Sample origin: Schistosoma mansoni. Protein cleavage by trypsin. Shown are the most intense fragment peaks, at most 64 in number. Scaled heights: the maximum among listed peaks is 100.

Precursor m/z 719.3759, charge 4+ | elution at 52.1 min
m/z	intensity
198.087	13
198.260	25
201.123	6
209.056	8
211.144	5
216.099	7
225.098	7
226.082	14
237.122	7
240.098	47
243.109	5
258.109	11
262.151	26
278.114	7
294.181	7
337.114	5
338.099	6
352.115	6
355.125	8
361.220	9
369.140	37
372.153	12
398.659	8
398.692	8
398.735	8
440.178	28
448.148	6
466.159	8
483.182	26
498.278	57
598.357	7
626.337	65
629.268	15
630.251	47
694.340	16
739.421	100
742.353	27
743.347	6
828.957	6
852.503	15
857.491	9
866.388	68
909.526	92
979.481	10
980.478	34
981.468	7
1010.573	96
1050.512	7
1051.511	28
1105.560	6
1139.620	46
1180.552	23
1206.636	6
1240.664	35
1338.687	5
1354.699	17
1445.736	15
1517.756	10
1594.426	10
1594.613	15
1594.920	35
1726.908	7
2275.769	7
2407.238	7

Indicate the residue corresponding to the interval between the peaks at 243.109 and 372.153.
A difference of 129.044 is observed; it matches glutamate (E), residue mass 129.043.

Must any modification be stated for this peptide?
No.

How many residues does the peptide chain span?
The peptide is 25 residues long.

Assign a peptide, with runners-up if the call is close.
1) QNEQFIKPIGTTYNTETGILQHVSR: 99%

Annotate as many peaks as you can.
int NT-H2O 198.09
int PI 211.14
int NT 216.10
b2-H2O 225.10
b2-NH3 226.08
int EQ-H2O 240.10
b2 243.11
int EQ 258.11
y2 262.15
int YN 278.11
b3-NH3 355.13
y3 361.22
b3 372.15
b4-NH3 483.18
y4 498.28
y5 626.34
b5-H2O 629.27
b5-NH3 630.25
y6 739.42
b6-H2O 742.35
y7 852.50
y8 909.53
y9 1010.57
y10 1139.62
y11 1240.66
y12 1354.70

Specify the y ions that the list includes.
y2, y3, y4, y5, y6, y7, y8, y9, y10, y11 and y12.

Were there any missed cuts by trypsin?
There are none.

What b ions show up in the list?
b2 and b3.